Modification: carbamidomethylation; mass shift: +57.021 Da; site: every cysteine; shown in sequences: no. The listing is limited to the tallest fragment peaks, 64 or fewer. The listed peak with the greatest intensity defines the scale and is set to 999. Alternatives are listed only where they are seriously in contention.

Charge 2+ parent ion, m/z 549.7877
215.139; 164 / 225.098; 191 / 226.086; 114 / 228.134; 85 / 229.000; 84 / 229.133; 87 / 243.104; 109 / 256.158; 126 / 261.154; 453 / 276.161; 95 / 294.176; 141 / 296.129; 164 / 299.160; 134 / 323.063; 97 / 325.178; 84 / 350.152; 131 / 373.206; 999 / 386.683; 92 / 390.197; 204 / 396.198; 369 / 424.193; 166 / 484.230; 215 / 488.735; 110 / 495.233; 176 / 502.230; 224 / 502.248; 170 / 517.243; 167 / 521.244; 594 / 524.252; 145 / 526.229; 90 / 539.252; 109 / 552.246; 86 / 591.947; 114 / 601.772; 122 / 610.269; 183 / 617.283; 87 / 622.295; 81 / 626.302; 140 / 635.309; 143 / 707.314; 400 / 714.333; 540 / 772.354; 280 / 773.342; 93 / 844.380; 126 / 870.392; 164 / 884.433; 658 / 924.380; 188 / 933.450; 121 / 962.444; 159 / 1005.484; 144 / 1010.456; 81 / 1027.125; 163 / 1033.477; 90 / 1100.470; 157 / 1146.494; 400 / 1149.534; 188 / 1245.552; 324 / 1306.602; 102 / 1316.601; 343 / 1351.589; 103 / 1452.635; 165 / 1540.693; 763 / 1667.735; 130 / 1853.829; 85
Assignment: TIIGPDEPEK - 99%
Mods: none
Molecular formula: C48H79N11O18
Calculated monoisotopic mass: 1097.5605 Da
Error: +0.4 ppm
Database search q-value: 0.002
Source protein: Protein SOV1, mitochondrial (SOV1, Q04748)
Protein positions: 42-51
Organism: Saccharomyces cerevisiae
Observed mass: 1097.561 Da
Fragment assignments: 373.21 [y3], 884.43 [y8], 714.33 [y6], 502.25 [y4], 215.14 [b2], 276.16 [y2], 617.28 [y5]

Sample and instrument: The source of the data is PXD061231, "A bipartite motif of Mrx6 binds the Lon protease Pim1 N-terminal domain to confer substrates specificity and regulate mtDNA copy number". Organism(s): Saccharomyces cerevisiae. The sample: material: mitochondria. The digestion used trypsin. Which instrument? impact II. These are deconvoluted peaks, so an ion of higher charge, the precursor included, can appear at its 1+ m/z.